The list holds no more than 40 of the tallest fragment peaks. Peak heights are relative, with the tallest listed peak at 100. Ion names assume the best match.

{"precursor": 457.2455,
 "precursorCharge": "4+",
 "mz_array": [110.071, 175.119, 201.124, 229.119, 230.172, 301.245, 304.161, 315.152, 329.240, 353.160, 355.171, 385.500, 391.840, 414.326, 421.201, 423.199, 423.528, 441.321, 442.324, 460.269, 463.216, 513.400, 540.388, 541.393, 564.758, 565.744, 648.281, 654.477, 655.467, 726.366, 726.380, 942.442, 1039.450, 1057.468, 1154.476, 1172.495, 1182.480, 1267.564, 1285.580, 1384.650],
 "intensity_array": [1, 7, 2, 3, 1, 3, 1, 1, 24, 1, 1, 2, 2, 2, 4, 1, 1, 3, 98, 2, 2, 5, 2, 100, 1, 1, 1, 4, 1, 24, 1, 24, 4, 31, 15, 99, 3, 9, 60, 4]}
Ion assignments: 110.071 is imm(H), 175.119 is y_1, 201.124 is internal LD-CO, 229.119 is internal LD, 230.172 is whole tag, 301.245 is a_1, 304.161 is y_2, 329.240 is b_1, 353.160 is y_8 3+, 355.171 is y_5-NH3 2+, 414.326 is a_2, 421.201 is y_6 2+, 442.324 is b_2, 460.269 is y_3, 463.216 is y_7-NH3 2+, 513.400 is a_3, 541.393 is b_3, 654.477 is b_4, 726.366 is y_5, 942.442 is y_7, 1039.450 is y_8-H2O, 1057.468 is y_8, 1154.476 is y_9-H2O, 1172.495 is y_9, 1267.564 is y_10-H2O, 1285.580 is y_10, 1384.650 is y_11
Putative IDs: {"(+229.16)-VLVLDDTN(+0.98)HERER": "firm, 99%"}
Mods: a TMT 6/10/11-plex tag on the N-terminus and deamidation on N8
Mass error: -0.2 ppm
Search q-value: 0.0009
Source protein: 2',3'-cyclic-nucleotide 3'-phosphodiesterase (Cnp, P16330)
Observed mass: 1824.953 Da

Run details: The sample comes from Mus musculus. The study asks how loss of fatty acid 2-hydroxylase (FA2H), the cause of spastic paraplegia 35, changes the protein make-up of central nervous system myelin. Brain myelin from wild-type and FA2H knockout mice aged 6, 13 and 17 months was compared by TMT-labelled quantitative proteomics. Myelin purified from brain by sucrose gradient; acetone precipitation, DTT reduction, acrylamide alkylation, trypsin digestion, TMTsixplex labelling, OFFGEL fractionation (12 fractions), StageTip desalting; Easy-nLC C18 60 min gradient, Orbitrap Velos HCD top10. Sample conditions: material: brain myelin; mixed conditions: wild type and FA2H knockout at 6, 13 and 17 months. The protease used was trypsin. Instrument for these spectra: LTQ Orbitrap Velos. The software merged each recognised isotope cluster into one peak at charge 1.